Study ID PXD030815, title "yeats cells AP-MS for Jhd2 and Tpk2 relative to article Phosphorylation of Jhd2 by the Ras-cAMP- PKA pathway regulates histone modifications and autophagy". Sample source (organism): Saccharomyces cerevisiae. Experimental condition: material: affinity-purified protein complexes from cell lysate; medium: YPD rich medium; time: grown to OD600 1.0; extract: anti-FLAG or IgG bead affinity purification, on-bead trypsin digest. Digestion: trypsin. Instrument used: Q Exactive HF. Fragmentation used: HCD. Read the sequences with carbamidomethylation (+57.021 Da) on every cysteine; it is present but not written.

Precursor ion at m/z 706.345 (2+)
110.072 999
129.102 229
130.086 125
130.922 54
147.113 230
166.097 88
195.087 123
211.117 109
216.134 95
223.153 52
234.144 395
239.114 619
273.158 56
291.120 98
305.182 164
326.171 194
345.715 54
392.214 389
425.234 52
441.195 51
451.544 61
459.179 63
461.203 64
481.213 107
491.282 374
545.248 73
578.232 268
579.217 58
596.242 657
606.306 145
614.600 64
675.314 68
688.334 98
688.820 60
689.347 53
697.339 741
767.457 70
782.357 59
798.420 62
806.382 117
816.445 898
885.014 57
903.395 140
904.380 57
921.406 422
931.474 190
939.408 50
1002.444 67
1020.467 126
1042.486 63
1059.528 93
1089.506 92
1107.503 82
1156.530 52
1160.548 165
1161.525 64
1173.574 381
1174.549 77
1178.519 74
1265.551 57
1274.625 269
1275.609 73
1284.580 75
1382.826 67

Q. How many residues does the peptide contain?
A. 13 residues in total.

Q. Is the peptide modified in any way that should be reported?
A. None.

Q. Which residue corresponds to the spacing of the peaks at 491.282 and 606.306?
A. A gap of 115.024 fits aspartate (D), residue mass 115.027.

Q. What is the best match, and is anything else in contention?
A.
- HTNQDPLDVSASK (confident, 99%)

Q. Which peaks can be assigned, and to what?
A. immonium H = 110.072; y1-18 = 129.102; y1-17 = 130.086; y1 = 147.113; a2 = 211.117; y2-18 = 216.134; y2 = 234.144; b2 = 239.114; y3 = 305.182; int DPL = 326.171; y4 = 392.214; int DPLD = 441.195; b8(2+) = 461.203; b4 = 481.213; y5 = 491.282; b10-18(2+) = 545.248; b5-18 = 578.232; b5-17 = 579.217; b5 = 596.242; y6 = 606.306; parent-18(2+) = 697.339; b7 = 806.382; y8 = 816.445; b8-18 = 903.395; b8-17 = 904.380; b8 = 921.406; y9 = 931.474; b9 = 1020.467; y10 = 1059.528; b10 = 1107.503; b11-17 = 1161.525; y11 = 1173.574; y12 = 1274.625

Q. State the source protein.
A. Transposon Ty1-DR6 Gag polyprotein (TY1A-DR6, P0CX70), residues 27 to 39; number of other genes with the same peptide: 47.

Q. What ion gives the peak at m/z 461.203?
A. For m/z 461.203, the assignment is b8(2+): the first 8 residues (HTNQDPLD), charge 2+.

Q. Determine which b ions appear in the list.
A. b2, b4, b5, b7, b8, b9 and b10.